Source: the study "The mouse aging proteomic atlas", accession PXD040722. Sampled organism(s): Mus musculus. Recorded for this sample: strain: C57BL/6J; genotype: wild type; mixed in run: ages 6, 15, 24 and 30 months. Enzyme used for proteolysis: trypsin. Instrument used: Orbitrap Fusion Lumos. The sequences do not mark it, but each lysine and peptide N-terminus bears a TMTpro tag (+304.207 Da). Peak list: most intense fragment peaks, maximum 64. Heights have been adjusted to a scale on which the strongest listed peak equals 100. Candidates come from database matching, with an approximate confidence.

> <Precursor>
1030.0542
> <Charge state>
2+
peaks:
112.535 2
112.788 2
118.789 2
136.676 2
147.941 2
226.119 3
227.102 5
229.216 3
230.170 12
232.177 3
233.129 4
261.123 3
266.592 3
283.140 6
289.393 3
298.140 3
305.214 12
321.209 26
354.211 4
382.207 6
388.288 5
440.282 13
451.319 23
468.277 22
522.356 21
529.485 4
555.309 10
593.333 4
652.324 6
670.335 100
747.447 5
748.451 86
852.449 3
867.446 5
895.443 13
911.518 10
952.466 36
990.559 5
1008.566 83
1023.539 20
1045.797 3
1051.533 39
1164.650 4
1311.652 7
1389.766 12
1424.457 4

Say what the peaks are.
451.319 y1 +K, 522.356 y2 +A, 748.451 y4 +PE, 911.518 y5 +Y, 1008.566 y6 +P, 1164.650 y8 +GV, 1389.766 y10 +PQ, 468.277 b1 +Y, 555.309 b2 +S, 670.335 b3 +D, 895.443 b5 +PQ, 952.466 b6 +G, 1051.533 b7 +V, 1311.652 b9 +PY, 990.559 y6-H2O, 652.324 b3-H2O, 440.282 a1, 867.446 a5, 1023.539 a7, 226.119 internal PQ, 227.102 internal PE, 233.129 internal PY-CO, 261.123 internal PY, 283.140 internal PQG, 298.140 internal PEA, 382.207 internal PQGV, 305.214 cleaved tag

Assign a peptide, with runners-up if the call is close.
YSDPQGVPYPEAK
How sure: 99%

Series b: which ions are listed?
b1, b2, b3, b5, b6, b7 and b9.

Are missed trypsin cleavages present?
No, none.